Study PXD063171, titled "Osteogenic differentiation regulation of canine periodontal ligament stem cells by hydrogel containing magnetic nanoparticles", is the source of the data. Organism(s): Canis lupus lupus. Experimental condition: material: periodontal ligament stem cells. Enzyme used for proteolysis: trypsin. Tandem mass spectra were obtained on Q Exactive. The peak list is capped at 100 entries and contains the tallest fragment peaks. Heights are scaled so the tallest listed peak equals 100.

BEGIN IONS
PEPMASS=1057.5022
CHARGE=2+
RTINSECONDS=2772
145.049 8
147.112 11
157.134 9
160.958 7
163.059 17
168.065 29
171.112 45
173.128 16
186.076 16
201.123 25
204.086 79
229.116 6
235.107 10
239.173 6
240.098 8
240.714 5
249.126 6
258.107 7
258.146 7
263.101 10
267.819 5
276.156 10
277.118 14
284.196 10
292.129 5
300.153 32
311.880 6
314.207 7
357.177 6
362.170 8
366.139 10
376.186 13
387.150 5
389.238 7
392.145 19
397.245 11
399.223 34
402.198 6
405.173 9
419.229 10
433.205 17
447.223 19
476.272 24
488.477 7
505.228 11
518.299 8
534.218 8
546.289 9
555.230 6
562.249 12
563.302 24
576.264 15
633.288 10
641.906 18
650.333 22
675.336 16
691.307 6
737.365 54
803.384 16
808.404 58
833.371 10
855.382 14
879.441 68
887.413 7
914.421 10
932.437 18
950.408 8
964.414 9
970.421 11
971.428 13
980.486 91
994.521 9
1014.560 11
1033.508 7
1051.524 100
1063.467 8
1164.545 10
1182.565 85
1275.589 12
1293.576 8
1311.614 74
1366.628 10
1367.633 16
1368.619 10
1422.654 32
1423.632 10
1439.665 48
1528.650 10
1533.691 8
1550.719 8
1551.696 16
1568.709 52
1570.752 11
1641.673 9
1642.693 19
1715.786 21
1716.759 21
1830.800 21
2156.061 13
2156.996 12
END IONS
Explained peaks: {"1051.524": "y11", "980.486": "y10", "1182.565": "y12", "1311.614": "y13", "879.441": "y9", "808.404": "y8", "737.365": "y7", "1568.709": "y15", "1439.665": "y14", "1422.654": "y14-NH3", "201.123": "int(SL)", "476.272": "y4", "563.302": "y5", "650.333": "y6", "1715.786": "y16", "932.437": "b7", "173.128": "int(SL-CO)", "675.336": "b5", "1551.696": "b14", "277.118": "int(EF)", "147.112": "y1", "276.156": "y2", "1164.545": "y12-H2O", "405.173": "int(FEQ)", "534.218": "int(EFEQ)", "240.098": "int(EQ-H2O)", "1533.691": "b14-H2O", "1033.508": "y11-H2O", "258.107": "int(EQ)", "389.238": "y3", "258.146": "y2-H2O", "387.150": "int(EQE)"}
Interpretation: RLEFEQEMATAASSSSLEK
Est. probability: 0.90
Elemental formula: C88H144N24O34S | Monoisotopic mass: 2112.9997 Da | Error: -4.7 ppm | Cleavages seen: 16 of 18 | Species: Canis lupus